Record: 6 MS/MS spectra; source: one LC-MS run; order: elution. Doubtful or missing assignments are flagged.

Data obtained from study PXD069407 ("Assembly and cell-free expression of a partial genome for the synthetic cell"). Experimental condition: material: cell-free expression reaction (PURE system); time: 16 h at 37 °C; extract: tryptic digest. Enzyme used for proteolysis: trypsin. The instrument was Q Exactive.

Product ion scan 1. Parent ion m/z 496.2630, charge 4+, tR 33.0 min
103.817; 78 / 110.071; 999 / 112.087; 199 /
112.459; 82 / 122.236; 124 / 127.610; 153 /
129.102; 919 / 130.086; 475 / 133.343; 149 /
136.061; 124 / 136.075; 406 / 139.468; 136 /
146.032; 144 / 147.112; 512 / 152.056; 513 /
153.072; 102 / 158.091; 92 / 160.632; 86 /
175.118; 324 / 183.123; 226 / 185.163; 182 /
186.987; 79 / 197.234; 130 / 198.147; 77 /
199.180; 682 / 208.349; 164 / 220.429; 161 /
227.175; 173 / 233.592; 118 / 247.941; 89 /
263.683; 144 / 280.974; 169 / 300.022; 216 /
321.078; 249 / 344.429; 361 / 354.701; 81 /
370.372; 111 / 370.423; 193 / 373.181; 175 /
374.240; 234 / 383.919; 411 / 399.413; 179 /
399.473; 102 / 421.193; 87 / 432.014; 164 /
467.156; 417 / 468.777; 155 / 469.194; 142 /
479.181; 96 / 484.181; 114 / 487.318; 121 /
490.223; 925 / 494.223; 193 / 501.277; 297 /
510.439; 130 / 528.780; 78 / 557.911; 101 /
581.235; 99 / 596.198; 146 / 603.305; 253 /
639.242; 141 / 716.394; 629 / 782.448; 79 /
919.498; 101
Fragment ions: 147.112 is y1 +K | 374.240 is y4 +GGI | 487.318 is y5 +I | 782.448 is y8 +TGH | 919.498 is y9 +H | 528.780 is y10²⁺ +H | 373.181 is b3 +RTD | 501.277 is b4 +K | 129.102 is y1-H2O | 130.086 is y1-NH3 | 110.071 is imm. H | 112.087 is imm. R-NH3 | 136.075 is imm. Y
Best match: RTDKVYYHHTGHIGGIK
Posterior probability: 0.99
Not ruled out: n/a
Formula: C89H136N28O24; Calculated monoisotopic mass: 1981.0282 Da; Stretches of unproven order: R1-D3, V5-Y7, T10-H12, G14-I16

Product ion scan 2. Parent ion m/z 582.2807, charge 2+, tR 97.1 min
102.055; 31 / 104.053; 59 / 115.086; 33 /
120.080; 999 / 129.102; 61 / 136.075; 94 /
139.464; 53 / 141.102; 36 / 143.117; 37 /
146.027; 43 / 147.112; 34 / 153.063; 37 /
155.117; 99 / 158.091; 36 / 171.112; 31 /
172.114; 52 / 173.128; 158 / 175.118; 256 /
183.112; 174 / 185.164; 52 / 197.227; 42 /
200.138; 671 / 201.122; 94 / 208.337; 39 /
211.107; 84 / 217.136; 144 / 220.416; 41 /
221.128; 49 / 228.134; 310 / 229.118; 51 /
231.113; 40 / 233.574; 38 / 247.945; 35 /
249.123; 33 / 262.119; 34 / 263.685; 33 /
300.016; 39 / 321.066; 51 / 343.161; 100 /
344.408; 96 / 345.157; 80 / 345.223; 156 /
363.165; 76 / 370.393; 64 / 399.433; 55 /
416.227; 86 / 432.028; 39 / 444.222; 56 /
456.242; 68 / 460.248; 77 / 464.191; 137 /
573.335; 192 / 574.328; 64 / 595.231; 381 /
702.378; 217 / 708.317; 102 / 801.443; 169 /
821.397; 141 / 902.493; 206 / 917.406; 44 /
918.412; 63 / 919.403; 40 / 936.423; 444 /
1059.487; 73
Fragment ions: 175.118 is y1 +R | 464.191 is y4 +GCE | 595.231 is y5 +M | 708.317 is y6 +I | 821.397 is y7 +L | 936.423 is y8 +D | 228.134 is b2 +NL | 343.161 is b3 +D | 456.242 is b4 +L | 158.091 is y1-NH3 | 918.412 is y8-H2O | 919.403 is y8-NH3 | 211.107 is b2-NH3 | 200.138 is a2 | 102.055 is imm. E | 104.053 is imm. M
Best match: NLDLIMGCER
Posterior probability: 0.99
Not ruled out: n/a
Formula: C47H82N14O16S2; Calculated monoisotopic mass: 1162.5475 Da; Stretches of unproven order: N1-L2, G7-E9

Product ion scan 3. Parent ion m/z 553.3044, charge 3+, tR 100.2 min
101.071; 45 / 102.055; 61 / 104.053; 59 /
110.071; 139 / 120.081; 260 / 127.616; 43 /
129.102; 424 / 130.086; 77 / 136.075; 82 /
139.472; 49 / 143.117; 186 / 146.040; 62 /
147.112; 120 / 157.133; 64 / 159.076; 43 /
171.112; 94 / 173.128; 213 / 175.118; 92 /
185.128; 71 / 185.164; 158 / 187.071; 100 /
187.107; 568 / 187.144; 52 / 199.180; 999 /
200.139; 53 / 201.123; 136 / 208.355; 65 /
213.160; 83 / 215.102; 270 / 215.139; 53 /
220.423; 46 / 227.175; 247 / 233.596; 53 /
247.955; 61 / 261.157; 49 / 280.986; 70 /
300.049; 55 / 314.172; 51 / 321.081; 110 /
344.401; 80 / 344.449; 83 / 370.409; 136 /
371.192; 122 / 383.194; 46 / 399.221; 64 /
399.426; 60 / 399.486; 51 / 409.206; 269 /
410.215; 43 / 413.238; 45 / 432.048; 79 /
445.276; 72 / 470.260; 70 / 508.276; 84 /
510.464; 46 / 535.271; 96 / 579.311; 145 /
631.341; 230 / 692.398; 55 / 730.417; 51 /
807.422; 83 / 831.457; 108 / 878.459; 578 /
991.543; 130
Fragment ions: 147.112 is y1 +K | 261.157 is y2 +N | 445.276 is y4 +LA | 631.341 is y6 +GE | 730.417 is y7 +V | 831.457 is y8 +T | 215.102 is b2 +DV | 314.172 is b3 +V | 129.102 is y1-H2O | 130.086 is y1-NH3 | 579.311 is y11-NH3²⁺ | 187.107 is a2 | 371.192 is int. GELA | 399.221 is int. VIGE | 102.055 is imm. E
Best match: DVVIGETITVGELANK
Posterior probability: 0.99
Not ruled out: n/a
Formula: C72H124N18O26; Calculated monoisotopic mass: 1656.8934 Da; Stretches of unproven order: D1-V2, I4-I8, G11-E12, L13-A14

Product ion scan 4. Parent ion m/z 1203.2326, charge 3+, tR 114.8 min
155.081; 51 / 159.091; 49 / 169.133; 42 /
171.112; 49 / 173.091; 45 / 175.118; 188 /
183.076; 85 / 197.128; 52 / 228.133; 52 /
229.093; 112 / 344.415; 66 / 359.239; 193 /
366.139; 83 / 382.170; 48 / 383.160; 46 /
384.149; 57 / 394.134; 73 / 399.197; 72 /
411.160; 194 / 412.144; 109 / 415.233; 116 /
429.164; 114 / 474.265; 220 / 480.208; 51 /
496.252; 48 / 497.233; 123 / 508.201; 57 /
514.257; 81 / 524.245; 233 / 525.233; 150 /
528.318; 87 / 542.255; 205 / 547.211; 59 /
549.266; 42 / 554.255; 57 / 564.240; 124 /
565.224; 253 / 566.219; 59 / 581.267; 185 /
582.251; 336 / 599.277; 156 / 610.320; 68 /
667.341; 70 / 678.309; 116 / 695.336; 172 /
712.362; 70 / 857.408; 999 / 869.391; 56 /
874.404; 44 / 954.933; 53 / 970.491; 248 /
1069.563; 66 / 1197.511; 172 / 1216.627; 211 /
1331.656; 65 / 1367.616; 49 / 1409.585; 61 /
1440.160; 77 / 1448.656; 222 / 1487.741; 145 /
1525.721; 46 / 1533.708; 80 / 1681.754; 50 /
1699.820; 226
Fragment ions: no assignments
Best match: unassigned

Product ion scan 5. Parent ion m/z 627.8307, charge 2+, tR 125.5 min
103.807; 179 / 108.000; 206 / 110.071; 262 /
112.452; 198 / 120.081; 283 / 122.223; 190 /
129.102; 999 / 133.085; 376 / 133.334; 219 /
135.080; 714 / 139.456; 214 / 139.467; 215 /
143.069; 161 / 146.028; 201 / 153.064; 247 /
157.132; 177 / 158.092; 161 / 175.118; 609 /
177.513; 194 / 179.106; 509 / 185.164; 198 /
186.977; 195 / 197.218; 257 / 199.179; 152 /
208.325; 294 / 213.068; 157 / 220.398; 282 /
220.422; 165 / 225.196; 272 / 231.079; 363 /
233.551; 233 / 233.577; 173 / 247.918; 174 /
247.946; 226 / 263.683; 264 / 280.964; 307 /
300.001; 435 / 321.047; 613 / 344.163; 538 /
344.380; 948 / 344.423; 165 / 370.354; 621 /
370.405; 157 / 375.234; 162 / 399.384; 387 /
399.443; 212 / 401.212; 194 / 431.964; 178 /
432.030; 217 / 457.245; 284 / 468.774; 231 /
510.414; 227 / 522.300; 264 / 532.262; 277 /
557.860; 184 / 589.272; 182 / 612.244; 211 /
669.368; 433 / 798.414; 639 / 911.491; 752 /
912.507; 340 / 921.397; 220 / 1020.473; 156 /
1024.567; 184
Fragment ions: 175.118 is y1 +R | 375.234 is y3 +LS | 522.300 is y4 +F | 669.368 is y5 +F | 158.092 is y1-NH3 | 120.081 is imm. F
Best match: (+42.01)-MALLDFFLSR
Posterior probability: 0.90
Not ruled out: n/a
Formula: C59H91N13O15S; Calculated monoisotopic mass: 1253.6478 Da; Stretches of unproven order: M1-D5, L8-S9

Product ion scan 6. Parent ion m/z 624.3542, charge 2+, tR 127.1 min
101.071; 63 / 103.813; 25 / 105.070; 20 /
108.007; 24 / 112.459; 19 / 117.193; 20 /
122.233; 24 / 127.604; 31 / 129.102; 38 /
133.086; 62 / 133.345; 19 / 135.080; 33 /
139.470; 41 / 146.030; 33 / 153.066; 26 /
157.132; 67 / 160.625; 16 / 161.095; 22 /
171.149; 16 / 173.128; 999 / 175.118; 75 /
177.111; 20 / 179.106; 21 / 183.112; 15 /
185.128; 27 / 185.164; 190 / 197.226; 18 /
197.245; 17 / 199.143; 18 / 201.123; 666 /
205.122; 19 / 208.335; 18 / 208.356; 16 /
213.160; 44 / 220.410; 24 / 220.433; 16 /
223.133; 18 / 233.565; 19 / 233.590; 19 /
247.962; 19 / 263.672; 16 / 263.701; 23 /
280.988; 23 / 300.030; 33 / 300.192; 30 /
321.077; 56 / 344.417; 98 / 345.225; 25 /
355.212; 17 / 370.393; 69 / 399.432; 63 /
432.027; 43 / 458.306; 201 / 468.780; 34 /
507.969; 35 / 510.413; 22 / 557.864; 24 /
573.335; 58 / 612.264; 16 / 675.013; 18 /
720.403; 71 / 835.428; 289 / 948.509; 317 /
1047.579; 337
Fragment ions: 175.118 is y1 +R | 345.225 is y3 +GL | 458.306 is y4 +I | 573.335 is y5 +D | 720.403 is y6 +F | 835.428 is y7 +D | 948.509 is y8 +I | 1047.579 is y9 +V | 201.123 is b2 +TV | 300.192 is b3 +V | 183.112 is b2-H2O | 173.128 is a2 | 171.149 is int. VV-CO | 185.164 is int. VI-CO | 199.143 is int. VV | 213.160 is int. VI
Best match: TVVIDFDIGLR
Posterior probability: 0.99
Not ruled out: n/a
Formula: C57H94N14O17; Calculated monoisotopic mass: 1246.6921 Da; Stretches of unproven order: T1-V2, G9-L10